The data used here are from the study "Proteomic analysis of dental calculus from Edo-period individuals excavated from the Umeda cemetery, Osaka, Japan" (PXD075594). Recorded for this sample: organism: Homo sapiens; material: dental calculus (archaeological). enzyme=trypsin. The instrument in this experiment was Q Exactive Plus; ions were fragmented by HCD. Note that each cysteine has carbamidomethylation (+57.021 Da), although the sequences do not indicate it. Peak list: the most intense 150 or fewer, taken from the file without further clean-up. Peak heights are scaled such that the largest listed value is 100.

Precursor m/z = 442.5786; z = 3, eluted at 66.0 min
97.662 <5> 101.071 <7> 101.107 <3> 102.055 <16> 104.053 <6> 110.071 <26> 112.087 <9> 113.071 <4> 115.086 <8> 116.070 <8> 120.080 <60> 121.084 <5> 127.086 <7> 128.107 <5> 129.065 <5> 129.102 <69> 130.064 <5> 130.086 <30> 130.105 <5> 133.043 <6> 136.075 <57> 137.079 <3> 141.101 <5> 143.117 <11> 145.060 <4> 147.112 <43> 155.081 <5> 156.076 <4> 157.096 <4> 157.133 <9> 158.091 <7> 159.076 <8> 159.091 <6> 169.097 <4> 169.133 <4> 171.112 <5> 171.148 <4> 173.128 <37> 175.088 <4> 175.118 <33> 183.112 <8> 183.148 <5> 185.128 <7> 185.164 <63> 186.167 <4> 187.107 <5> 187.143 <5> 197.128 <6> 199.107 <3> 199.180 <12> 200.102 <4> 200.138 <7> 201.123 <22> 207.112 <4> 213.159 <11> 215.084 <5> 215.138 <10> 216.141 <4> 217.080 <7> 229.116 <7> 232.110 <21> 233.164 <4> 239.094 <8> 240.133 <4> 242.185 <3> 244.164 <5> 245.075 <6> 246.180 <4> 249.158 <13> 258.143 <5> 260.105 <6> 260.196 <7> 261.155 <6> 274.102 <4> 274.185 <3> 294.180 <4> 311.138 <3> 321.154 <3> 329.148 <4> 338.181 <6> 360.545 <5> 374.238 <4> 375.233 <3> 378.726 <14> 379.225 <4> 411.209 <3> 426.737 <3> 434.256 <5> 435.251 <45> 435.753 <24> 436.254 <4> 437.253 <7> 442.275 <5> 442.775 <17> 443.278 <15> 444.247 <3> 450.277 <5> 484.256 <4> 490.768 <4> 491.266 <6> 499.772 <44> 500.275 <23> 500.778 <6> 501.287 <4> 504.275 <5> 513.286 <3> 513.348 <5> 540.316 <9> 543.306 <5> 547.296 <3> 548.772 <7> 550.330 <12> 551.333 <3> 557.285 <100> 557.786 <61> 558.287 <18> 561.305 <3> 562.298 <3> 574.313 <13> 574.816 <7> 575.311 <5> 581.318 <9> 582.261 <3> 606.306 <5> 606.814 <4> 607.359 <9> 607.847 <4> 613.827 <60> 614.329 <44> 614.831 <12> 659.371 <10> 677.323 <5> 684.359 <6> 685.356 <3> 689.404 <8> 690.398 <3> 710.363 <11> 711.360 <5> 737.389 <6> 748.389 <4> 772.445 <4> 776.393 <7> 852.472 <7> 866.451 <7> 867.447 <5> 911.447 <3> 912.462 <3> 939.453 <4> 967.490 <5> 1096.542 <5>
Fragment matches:
175.118	y1 +R
338.181	y2 +Y
437.253	y3 +V
550.330	y4 +L
435.251	y6^2+ +YR
499.772	y7^2+ +E
557.285	y8^2+ +D
613.827	y9^2+ +I
213.159	b2 +VI
776.393	b6
158.091	y1-17
321.154	y2-17
689.404	y5-17
852.472	y6-17
426.737	y6-17^2+
490.768	y7-18^2+
1096.542	y8-17
548.772	y8-17^2+
185.164	a2
562.298	internal EYRL
102.055	Imm-E
112.087	Imm-R-17
136.075	Imm-Y
137.079	Imm-Y 13C
186.167	a2 13C
435.753	y6^2+ 13C
436.254	y6^2+ 13C2
500.275	y7^2+ 13C
500.778	y7^2+ 13C2
551.333	y4 13C
557.786	y8^2+ 13C
558.287	y8^2+ 13C2
614.329	y9^2+ 13C
614.831	y9^2+ 13C2
Proposed sequence: VIDEYRLVYR
Confidence: almost certain, 99%
PTMs: none
Elemental formula: C61H96N16O17
Calculated monoisotopic mass: 1324.7139 Da